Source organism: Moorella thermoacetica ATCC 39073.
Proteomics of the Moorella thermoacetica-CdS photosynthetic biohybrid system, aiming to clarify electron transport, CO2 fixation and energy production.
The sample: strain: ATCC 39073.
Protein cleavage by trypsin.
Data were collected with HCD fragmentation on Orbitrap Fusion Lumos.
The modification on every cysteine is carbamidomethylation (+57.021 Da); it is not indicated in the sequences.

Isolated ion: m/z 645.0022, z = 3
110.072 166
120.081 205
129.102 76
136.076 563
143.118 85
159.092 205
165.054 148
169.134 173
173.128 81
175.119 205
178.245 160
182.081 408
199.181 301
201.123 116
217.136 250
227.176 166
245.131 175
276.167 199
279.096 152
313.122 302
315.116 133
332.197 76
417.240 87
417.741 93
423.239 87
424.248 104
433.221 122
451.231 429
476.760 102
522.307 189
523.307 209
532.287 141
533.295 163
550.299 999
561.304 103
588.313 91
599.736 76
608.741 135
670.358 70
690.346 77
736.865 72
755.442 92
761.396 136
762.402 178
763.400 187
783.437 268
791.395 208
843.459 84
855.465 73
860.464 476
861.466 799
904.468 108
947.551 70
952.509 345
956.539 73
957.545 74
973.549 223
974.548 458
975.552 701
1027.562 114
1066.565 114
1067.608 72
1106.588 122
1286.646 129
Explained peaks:
ion	m/z
imm H	110.072
y1-H2O	129.102
imm Y	136.076
imm W	159.092
a2	199.181
b2	227.176
y8^2	476.760
y12^2	736.865
y7	855.465
y8	952.509
y9	1066.565
y11	1286.646
Interpretation: LLYAWGYNPSLELEHK (moderate)